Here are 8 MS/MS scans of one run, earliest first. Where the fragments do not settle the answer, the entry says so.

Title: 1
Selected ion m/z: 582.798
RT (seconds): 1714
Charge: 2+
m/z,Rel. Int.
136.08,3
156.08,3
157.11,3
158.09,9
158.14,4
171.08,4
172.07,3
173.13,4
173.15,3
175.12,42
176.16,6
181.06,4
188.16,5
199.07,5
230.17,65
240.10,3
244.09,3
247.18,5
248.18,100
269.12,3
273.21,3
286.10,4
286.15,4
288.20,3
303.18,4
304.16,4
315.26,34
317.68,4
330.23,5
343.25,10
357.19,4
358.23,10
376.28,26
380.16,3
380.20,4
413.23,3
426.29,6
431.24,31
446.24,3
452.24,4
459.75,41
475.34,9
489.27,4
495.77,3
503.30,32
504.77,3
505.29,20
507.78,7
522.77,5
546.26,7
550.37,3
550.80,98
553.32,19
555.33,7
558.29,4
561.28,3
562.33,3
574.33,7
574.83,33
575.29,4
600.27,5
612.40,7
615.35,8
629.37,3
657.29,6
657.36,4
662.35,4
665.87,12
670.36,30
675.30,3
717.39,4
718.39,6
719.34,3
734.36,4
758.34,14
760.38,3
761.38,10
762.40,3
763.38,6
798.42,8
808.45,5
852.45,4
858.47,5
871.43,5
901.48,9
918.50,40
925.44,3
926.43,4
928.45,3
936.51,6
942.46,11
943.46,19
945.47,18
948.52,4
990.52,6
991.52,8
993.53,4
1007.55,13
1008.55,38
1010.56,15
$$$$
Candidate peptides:
1. (tmt)-IM(ox)EDQQR - strong, 90%
Formula: C44[13C]4H82N13[15N]O17S | Theoretical neutral mass: 1163.5808 Da | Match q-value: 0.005
What each peak is: y1 175.12; y2 303.18; y3 431.24; y4 546.26; y5 675.30; b1 343.25; b4 734.36; y1-H2O 157.11; y1-NH3 158.09; y2-NH3 286.15; y3-H2O 413.23; y5-H2O 657.29; y6-CH4SO 758.34; b2-CH4SO 426.29; b3-CH4SO 555.33; b4-CH4SO 670.36; b5-CH4SO 798.42; a1 315.26; p-CH4SO++ 550.80; tag ion 230.17

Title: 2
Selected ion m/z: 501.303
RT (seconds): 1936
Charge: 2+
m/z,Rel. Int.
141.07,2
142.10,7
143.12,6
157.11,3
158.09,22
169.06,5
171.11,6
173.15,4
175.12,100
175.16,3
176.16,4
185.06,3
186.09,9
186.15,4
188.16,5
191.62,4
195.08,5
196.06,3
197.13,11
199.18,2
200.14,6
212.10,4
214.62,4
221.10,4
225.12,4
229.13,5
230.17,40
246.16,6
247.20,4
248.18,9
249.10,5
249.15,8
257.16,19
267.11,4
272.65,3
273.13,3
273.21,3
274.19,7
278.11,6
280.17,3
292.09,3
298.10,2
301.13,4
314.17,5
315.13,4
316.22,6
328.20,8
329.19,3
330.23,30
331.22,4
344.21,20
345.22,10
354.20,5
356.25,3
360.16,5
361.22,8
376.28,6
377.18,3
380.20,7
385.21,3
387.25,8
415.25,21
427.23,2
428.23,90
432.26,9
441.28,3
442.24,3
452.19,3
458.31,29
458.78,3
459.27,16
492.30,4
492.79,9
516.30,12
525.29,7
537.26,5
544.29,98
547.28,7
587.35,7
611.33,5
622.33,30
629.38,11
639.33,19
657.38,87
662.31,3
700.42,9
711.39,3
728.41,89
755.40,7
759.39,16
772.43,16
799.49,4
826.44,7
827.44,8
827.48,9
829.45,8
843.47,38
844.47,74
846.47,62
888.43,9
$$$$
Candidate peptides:
1. (tmt)-NAELAVR - strong, 90%
Formula: C40[13C]4H77N12[15N]O13 | Theoretical neutral mass: 1000.5868 Da | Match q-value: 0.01
What each peak is: y1 175.12; y2 274.19; y3 345.22; y4 458.31; y5 587.35; b1 344.21; b2 415.25; b3 544.29; b4 657.38; b5 728.41; b6 827.48; y1-H2O 157.11; y1-NH3 158.09; y2-NH3 257.16; y3-NH3 328.20; y4-NH3 441.28; b5-NH3 711.39; a1 316.22; a2 387.25; a3 516.30; a4 629.38; a5 700.42; a6 799.49; p-H2O++ 492.30; p-NH3++ 492.79; int(AV-CO) 143.12; int(AV) 171.11; int(AEL) 314.17; int(AELA) 385.21; tag ion 230.17

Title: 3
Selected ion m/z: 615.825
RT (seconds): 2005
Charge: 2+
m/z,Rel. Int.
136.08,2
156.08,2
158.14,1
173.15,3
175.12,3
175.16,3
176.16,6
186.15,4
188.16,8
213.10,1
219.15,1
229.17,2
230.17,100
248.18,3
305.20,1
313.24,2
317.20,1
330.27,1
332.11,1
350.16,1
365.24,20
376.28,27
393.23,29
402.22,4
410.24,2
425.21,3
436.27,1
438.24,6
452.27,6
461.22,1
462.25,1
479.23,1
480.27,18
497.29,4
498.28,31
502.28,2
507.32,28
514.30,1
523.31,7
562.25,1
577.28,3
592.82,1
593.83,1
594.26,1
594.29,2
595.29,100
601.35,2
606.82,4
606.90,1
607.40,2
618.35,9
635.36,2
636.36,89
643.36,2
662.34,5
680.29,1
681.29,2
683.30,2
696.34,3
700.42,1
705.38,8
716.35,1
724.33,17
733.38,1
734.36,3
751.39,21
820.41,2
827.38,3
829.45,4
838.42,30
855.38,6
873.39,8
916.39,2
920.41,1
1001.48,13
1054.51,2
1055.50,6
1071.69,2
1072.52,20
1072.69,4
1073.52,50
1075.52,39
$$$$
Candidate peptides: none found

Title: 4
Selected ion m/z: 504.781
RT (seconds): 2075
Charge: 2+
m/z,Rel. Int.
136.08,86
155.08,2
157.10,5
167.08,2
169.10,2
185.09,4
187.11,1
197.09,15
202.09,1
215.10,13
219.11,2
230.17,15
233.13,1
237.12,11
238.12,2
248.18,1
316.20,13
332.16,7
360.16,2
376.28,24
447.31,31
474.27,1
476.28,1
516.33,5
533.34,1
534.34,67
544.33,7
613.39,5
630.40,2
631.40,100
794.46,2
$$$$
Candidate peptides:
1. (ac)-ATYPSAK(tmt) - strong, 90%
Formula: C43[13C]4H74N9[15N]O14 | Theoretical neutral mass: 1007.5491 Da | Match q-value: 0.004
What each peak is: y1 376.28; y2 447.31; y3 534.34; y4 631.40; y4++ 316.20; y5 794.46; b2 215.10; y3-H2O 516.33; y4-H2O 613.39; b2-H2O 197.09; b3-H2O 360.16; a2 187.11; int(PS-CO) 157.10; int(PS-H2O) 167.08; int(PS) 185.09; imm Y 136.08; tag ion 230.17

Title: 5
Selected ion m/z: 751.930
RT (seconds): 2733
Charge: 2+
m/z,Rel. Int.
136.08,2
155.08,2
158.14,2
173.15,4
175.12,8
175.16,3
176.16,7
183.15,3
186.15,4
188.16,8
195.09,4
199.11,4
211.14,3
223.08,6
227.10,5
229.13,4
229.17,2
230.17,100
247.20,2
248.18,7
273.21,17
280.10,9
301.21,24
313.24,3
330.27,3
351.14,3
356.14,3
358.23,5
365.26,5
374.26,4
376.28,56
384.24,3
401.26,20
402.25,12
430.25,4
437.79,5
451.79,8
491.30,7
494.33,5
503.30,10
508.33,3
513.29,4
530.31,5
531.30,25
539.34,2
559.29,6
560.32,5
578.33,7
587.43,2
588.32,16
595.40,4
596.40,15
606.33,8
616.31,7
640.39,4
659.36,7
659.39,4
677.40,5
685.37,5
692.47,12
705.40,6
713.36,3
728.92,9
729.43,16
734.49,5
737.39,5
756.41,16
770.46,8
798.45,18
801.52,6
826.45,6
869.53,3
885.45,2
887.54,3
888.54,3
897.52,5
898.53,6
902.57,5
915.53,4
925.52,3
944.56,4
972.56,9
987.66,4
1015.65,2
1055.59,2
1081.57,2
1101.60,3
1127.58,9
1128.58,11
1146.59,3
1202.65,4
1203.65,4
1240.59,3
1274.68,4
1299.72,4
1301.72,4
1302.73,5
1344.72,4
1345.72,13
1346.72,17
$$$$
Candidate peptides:
1. (tmt)-ATEQPELEK(tmt) - moderate, 75%
2. something unlisted - very weak, 25%
What each peak is: y1 376.28; y6 972.56; y7 1101.60; y8 1202.65; b1 301.21; b2 402.25; b3 531.30; b4 659.36; b5 756.41; b6 885.45; b8 1127.58; b2-H2O 384.24; b3-H2O 513.29; a1 273.21; a2 374.26; a3 503.30; tag ion 230.17; b8 isotope 1128.58; y8 isotope 1203.65

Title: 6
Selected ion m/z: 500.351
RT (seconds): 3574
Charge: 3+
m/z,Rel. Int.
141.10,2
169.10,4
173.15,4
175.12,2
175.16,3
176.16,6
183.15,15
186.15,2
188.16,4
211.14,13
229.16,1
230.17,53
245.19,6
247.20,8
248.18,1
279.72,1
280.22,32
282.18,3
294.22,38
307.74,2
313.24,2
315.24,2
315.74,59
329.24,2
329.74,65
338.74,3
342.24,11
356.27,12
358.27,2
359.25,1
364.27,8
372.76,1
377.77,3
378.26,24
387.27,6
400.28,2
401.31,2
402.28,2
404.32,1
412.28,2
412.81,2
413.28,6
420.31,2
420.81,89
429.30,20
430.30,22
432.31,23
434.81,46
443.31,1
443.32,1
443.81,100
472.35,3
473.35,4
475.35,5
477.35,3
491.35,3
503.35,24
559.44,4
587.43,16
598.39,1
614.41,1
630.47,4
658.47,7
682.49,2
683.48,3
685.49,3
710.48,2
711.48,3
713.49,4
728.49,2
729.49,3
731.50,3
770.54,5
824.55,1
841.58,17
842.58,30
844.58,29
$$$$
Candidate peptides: no confident match

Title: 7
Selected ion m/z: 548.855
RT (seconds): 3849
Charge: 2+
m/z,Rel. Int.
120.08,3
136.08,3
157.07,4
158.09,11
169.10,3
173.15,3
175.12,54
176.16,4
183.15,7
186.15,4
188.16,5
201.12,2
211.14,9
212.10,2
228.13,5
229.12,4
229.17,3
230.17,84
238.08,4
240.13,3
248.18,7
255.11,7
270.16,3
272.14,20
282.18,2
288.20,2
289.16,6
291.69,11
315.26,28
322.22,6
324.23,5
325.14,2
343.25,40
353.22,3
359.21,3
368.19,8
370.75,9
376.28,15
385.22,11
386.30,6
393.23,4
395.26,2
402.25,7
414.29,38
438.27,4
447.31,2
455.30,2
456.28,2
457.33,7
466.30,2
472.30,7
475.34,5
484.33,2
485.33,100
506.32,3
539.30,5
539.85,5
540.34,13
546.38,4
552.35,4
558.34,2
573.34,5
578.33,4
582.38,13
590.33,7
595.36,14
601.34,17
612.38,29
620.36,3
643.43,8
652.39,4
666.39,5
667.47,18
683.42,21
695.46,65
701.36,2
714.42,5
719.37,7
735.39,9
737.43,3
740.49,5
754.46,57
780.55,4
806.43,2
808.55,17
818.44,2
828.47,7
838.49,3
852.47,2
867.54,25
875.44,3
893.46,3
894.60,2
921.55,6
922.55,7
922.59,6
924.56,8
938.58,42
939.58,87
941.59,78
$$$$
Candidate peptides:
1. (tmt)-LAPALGGLR - weak, 45%
2. (tmt)-LPAALGGLR - very weak, 10%
3. something unlisted - weak, 45%
These differ by one swap of neighbours.
What each peak is under the best match: y1 175.12; y2 288.20; y4 402.25; y7 683.42; y8 754.46; b1 343.25; b2 414.29; b4 582.38; b5 695.46; b8 922.59; y1-NH3 158.09; y4-NH3 385.22; y7-NH3 666.39; y8-NH3 737.43; a1 315.26; a2 386.30; a5 667.47; a8 894.60; p-H2O++ 539.85; p-NH3++ 540.34; int(LGG) 228.13; int(APA) 240.13; int(PAL) 282.18; int(APAL) 353.22; tag ion 230.17
Looks chimeric with: (tmt)-IEEINVENTSLR/3 at m/z 549.30, with b2 472.30; y5 590.33; b3 601.34; b4 714.42; y6 719.37; y7 818.44; b5 828.47

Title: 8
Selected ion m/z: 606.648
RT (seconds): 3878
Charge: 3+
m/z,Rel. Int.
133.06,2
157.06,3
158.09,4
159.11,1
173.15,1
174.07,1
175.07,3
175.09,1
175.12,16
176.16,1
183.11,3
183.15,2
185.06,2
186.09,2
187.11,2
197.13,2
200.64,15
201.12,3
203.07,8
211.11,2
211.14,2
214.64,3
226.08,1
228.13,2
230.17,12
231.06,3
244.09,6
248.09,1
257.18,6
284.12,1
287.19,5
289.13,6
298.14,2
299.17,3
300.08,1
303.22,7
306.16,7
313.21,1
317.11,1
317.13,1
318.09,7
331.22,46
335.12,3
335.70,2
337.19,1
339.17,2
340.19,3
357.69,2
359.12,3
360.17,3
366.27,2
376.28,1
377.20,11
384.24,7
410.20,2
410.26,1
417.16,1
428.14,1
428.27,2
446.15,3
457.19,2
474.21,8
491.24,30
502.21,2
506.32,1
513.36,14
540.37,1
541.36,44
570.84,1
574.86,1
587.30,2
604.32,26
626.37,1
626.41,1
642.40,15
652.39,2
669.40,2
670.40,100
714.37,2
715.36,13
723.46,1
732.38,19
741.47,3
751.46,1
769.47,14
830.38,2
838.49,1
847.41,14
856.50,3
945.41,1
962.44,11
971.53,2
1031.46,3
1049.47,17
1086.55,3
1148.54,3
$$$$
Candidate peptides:
1. (tmt)-TPIEVSDDQLNAMR - very strong, 99%
Formula: C73[13C]4H129N20[15N]O27S | Theoretical neutral mass: 1816.9192 Da | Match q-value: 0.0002
What each peak is: y1 175.12; y2 306.16; y3 377.20; y4 491.24; y5 604.32; y6 732.38; y7 847.41; y8 962.44; y9 1049.47; y10 1148.54; b1 331.22; b2 428.27; b3 541.36; b4 670.40; b5 769.47; b6 856.50; b7 971.53; b8 1086.55; y1-NH3 158.09; y2-NH3 289.13; y3-NH3 360.17; y4-NH3 474.21; y5-NH3 587.30; y6-NH3 715.36; y7-NH3 830.38; y8-NH3 945.41; y9-H2O 1031.46; b2-H2O 410.26; b4-H2O 652.39; b5-H2O 751.46; b6-H2O 838.49; a1 303.22; a3 513.36; a4 642.40; a5 741.47; int(VS-CO) 159.11; int(SD-CO) 175.07; int(PI-CO) 183.15; int(SD-H2O) 185.06; int(NA) 186.09; int(VS) 187.11; int(SD) 203.07; int(PI) 211.14; int(LN) 228.13; int(DD) 231.06; int(DQ) 244.09; int(LNA) 299.17; int(SDD-H2O) 300.08; int(NAM) 317.13; int(SDD) 318.09; int(PIE) 340.19; int(DDQ) 359.12; int(VSDD) 417.16; int(SDDQ) 446.15; tag ion 230.17

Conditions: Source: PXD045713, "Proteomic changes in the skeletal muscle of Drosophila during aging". The biological material was derived from Drosophila melanogaster. Sample details: run type: fraction series; strain: w1118; material: thorax (skeletal muscle), male; mixed conditions: age 1 week and 8 weeks; fraction: 8. Protease used: trypsin. The peptide ions were fragmented by HCD; the mass spectrometer was Orbitrap Fusion.